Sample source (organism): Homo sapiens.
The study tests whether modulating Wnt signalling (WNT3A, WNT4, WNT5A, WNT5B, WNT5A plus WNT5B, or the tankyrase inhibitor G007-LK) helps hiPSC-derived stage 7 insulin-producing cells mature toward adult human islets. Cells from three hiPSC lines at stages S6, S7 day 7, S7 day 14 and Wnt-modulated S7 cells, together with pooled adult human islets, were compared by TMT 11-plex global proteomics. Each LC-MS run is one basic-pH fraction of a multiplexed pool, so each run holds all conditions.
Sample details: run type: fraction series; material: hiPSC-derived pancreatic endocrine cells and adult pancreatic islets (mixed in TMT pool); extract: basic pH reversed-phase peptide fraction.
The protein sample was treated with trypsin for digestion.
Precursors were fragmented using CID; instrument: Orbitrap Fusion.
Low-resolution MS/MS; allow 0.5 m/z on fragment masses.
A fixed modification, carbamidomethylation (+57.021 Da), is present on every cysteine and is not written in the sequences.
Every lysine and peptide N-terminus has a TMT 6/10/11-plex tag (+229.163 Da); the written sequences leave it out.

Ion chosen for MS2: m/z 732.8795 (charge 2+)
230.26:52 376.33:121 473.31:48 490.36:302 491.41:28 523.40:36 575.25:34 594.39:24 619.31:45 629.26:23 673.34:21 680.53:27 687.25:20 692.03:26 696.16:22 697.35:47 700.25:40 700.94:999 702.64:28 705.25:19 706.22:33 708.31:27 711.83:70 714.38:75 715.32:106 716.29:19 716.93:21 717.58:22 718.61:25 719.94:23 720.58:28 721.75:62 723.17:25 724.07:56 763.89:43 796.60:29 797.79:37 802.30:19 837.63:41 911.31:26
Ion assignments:
  673.34 y5
  629.26 b5
ID: SGLAAYFFM[Oxidation]GR
Assignment confidence: 0.90
Modifications: oxidation on M9 | Molecular formula: C65[13C]4H102N15[15N]O17S | From protein: CKLF-like MARVEL transmembrane domain-containing protein 6 (CMTM6, Q9NX76) | Observed mass: 1463.744 Da